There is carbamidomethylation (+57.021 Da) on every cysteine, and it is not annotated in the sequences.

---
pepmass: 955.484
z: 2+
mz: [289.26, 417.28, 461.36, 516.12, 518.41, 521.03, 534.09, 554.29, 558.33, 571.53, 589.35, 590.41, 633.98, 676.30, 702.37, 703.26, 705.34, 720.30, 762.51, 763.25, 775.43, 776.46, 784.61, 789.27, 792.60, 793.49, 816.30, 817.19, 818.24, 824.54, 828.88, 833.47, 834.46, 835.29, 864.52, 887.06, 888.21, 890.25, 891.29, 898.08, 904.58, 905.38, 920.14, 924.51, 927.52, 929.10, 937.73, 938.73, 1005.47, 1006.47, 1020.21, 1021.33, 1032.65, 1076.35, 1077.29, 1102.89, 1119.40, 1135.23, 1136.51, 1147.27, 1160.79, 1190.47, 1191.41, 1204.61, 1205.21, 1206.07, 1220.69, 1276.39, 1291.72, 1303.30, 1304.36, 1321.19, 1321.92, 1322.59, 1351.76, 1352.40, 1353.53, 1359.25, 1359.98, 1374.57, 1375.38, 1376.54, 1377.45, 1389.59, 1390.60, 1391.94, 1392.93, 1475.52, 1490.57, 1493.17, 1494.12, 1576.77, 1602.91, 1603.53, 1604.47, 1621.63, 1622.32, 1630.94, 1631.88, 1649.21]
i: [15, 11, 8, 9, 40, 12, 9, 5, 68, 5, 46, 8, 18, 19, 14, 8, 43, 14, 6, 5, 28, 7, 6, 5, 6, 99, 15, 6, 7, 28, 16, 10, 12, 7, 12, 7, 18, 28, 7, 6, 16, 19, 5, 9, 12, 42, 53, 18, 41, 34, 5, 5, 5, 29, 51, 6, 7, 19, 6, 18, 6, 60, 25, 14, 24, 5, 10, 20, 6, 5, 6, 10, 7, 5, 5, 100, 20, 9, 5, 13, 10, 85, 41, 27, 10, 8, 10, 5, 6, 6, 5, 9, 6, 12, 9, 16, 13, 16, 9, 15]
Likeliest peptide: [-17.0265]-QAAAPVIEDQAQFPSLGGK (confident)
PTMs: cyclisation to pyroglutamate on the N-terminus
Molecular formula: C85H132N22O28
Calculated monoisotopic mass: 1908.9581 Da
Bond coverage: 11 of 18
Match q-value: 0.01
Protein's organism: Oryza sativa
Measured neutral mass: 1908.953 Da
Annotated peaks: y5 (461.36), y6 (558.33), y7 (705.34), y8 (833.47), y9 (904.58), y11 (1147.27), y12 (1276.39), y13 (1389.59), y15++ (793.49), y16++ (828.88), y17++ (864.52), b6 (521.03), b7 (633.98), b8 (763.25), b11 (1077.29), b13 (1352.40), y8-NH3 (816.30), y8-NH3 iso1 (817.19), b13 iso1 (1353.53), y13 iso1 (1390.60)

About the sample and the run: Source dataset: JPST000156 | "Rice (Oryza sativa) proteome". organism=Oryza sativa. Recorded for this sample: material: undifferentiated cultured cells; extract: tryptic digest; fraction: IEF fraction 1. Proteolysis was carried out with trypsin. Measurements were performed with LTQ Orbitrap as the instrument. The fragment scans are low resolution (about ±0.5 m/z).